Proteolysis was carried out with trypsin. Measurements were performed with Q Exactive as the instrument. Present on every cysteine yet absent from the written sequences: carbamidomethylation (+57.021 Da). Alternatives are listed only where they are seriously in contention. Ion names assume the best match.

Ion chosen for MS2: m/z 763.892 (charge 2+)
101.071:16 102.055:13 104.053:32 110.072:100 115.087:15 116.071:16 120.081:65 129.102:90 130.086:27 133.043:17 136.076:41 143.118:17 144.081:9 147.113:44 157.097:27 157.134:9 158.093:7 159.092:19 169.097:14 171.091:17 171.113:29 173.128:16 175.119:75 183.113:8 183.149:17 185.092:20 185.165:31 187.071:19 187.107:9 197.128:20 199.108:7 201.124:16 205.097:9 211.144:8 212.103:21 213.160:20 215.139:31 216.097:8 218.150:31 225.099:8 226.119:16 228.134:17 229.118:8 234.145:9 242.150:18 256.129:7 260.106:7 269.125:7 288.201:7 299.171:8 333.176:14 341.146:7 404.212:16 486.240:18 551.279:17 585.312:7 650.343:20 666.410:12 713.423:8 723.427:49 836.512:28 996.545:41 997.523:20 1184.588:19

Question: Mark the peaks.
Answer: 175.119: y1 +R, 288.201: y2 +L, 666.410: y6, 723.427: y7 +G, 836.512: y8 +L, 996.545: y9 +C, 171.113: b2 +IG, 242.150: b3 +A, 158.093: y1-NH3, 143.118: a2, 228.134: internal-LGG, 104.053: imm M, 110.072: imm H, 133.043: imm C(cam)

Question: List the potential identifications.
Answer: {"IGATGMCLGGHLALR": 0.90}